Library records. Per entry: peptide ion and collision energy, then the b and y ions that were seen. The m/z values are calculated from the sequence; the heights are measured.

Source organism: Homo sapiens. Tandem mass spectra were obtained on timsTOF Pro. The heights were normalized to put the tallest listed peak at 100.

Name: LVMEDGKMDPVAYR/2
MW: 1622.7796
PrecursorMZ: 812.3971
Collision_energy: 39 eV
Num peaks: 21
213.16 45 b2
338.18 10 y2
344.20 44 b3
409.22 18 y3
473.24 10 b4
508.29 15 y4
588.27 53 b5
605.34 100 y5
645.29 12 b6
720.37 47 y6
773.39 38 b7
851.41 40 y7
904.43 28 b8
979.50 10 y8
1019.45 22 b9
1036.52 5 y9
1151.55 30 y10
1215.57 12 b11
1280.59 26 y11
1286.61 6 b12
1411.63 12 y12

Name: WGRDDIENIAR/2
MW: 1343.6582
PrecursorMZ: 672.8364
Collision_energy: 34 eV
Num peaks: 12
359.24 72 y3
400.21 86 b3
473.28 96 y4
515.24 29 b4
602.33 96 y5
630.26 100 b5
715.41 51 y6
830.44 75 y7
872.39 50 b7
945.46 17 y8
986.43 51 b8
1170.55 14 b10

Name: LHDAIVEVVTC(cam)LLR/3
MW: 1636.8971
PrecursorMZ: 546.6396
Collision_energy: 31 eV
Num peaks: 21
219.11 23 b4^2
251.15 23 b2
288.20 20 y2
325.19 26 b6^2
331.69 18 y5^2
366.18 49 b3
389.71 18 b7^2
401.29 9 y3
437.21 37 b4
550.30 100 b5
561.32 37 y4
601.35 18 y10^2
619.32 8 b11^2
649.37 33 b6
662.37 97 y5
761.43 43 y6
778.41 43 b7
860.50 30 y7
877.48 32 b8
976.55 7 b9
989.54 12 y8

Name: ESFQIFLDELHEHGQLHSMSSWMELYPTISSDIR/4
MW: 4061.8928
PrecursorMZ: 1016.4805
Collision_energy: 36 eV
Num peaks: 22
288.20 40 y2
403.23 7 y3
444.74 71 y8^2
490.26 38 y4
492.21 33 b4
526.27 7 y9^2
577.29 33 y5
582.82 32 y10^2
605.29 53 b5
690.38 33 y6
791.43 55 y7
865.45 27 b7
888.48 100 y8
958.45 6 y16^2
962.47 31 b16^2
1051.54 45 y9
1140.03 15 b19^2
1293.67 7 y11
1320.10 7 b22^2
1385.62 7 b23^2
1506.69 6 b25^2
1588.22 7 b26^2